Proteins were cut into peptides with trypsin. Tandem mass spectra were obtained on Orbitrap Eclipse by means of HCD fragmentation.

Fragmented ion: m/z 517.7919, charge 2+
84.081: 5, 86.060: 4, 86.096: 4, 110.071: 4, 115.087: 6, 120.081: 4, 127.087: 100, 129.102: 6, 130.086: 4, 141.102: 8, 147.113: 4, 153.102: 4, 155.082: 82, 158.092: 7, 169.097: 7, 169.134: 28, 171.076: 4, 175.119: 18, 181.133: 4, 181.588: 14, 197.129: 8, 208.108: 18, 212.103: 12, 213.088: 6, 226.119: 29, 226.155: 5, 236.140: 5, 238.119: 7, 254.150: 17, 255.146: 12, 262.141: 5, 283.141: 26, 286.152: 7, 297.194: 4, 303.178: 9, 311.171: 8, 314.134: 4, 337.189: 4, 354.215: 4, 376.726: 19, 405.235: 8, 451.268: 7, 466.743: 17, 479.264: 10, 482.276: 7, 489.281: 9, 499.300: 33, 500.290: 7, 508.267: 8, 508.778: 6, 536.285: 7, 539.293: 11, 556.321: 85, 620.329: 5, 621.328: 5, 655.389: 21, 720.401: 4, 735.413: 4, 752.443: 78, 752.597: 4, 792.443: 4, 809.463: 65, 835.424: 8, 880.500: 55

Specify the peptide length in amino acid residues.
12 residues in total.

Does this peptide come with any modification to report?
No, none to report.

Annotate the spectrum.
a2 = 127.09, y6 = 556.32, b2 = 155.08, y8 = 752.44, y9 = 809.46, y10 = 880.50, y5 = 499.30, b3 = 226.12, internal PV-CO = 169.13, b4 = 283.14, y7 = 655.39, y8++ = 376.73, b3-H2O = 208.11, y1 = 175.12, internal GPV = 254.15, a4 = 255.15, y6-NH3 = 539.29, b6 = 479.26, y3 = 303.18, y11++ = 489.28, y9++ = 405.24, internal GPVG = 311.17, internal PA-CO = 141.10, internal PV = 197.13, y1-NH3 = 158.09, y5-NH3 = 482.28, b7 = 536.29, a6 = 451.27, internal PA = 169.10, y3-NH3 = 286.15, y8-NH3 = 735.41, y9-NH3 = 792.44

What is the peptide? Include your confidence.
GPAGPVGPVGAR
Confidence: high, 99%
Competing matches: none found

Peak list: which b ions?
b2, b3, b4, b6 and b7.

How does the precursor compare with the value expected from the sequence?
The m/z calculates to 517.7907, so the error is +2.3 ppm.

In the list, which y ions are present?
y1, y3, y5, y6, y7, y8, y9, y10 and y11.

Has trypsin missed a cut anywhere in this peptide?
None.